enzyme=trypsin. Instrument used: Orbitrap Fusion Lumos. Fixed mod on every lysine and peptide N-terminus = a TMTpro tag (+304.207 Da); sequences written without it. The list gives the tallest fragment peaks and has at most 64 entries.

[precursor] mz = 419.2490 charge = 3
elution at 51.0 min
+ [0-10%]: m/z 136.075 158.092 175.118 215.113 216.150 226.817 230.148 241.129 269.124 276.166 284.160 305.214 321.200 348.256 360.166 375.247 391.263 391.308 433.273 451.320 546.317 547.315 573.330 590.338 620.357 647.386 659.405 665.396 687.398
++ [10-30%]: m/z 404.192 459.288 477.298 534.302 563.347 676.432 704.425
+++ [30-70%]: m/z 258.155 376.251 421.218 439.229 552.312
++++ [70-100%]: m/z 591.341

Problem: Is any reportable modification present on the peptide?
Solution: The answer is no.

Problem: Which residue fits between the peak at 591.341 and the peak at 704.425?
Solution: The difference is 113.084, which corresponds to leucine or isoleucine (L/I), residue mass 113.084.

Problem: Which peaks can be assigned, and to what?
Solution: 175.118 is y1 +R, 276.166 is y2 +T, 439.229 is y3 +Y, 552.312 is y4 +L, 665.396 is y5 +L, 376.251 is b1 +A, 477.298 is b2 +T, 591.341 is b3 +N, 704.425 is b4 +L, 158.092 is y1-NH3, 258.155 is y2-H2O, 421.218 is y3-H2O, 534.302 is y4-H2O, 647.386 is y5-H2O, 459.288 is b2-H2O, 573.330 is b3-H2O, 687.398 is b4-NH3, 348.256 is a1, 563.347 is a3, 676.432 is a4, 136.075 is imm(Y), 305.214 is tag ion

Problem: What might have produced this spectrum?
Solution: ATNLLYTR
Reliability: 99%
Also possible: none found

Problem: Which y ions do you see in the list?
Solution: y1, y2, y3, y4 and y5.

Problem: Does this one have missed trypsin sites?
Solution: Missed cleavages: none.

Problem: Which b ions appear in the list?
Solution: b1, b2, b3 and b4.

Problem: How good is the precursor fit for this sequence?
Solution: The mass error is -0.4 ppm, as the calculated m/z is 419.2492.